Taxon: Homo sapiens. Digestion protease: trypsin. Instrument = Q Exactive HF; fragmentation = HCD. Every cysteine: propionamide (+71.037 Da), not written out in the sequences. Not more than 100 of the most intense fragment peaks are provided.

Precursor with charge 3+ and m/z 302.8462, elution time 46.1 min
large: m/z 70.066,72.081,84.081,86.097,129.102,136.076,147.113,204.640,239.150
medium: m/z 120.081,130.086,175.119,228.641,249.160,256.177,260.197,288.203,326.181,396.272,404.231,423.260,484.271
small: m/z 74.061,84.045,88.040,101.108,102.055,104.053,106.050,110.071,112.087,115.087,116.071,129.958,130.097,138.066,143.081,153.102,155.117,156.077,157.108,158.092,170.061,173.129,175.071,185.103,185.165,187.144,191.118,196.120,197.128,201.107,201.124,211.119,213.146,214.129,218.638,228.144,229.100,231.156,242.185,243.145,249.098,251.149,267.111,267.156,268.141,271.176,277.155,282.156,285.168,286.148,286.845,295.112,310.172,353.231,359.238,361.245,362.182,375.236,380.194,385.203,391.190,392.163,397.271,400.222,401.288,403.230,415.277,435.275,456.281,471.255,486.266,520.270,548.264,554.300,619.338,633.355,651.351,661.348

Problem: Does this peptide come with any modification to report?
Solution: No, none.

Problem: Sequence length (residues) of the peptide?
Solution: 7 residues long.

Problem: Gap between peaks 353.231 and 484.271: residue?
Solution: Taking the difference yields 131.040, in agreement with methionine (M), residue mass 131.040.

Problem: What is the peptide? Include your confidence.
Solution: VRPMYLK [confident, 99%]

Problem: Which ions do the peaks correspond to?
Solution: 70.066 is P immonium, 72.081 is V immonium, 74.061 is y1++, 84.081 is K-NH3 immonium, 86.097 is L/I immonium, 101.108 is K immonium, 104.053 is M immonium, 112.087 is R-NH3 immonium, 120.081 is b2-NH3++, 129.102 is y1-H2O, 130.086 is y1-NH3, 136.076 is Y immonium, 147.113 is y1, 201.107 is int. PM-CO, 229.100 is int. PM, 239.150 is b2-NH3, 242.185 is y2-H2O, 249.160 is int. YL-CO, 256.177 is b2, 260.197 is y2, 277.155 is int. YL, 295.112 is int. MY, 326.181 is y5++, 353.231 is b3, 385.203 is int. RPM, 392.163 is int. PMY, 404.231 is y6++, 423.260 is y3, 484.271 is b4, 548.264 is int. RPMY, 554.300 is y4, 651.351 is y5

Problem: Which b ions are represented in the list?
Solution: b2, b3 and b4.

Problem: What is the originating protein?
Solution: Protein KRI1 homolog (KRI1, Q8N9T8), residues 110 to 116.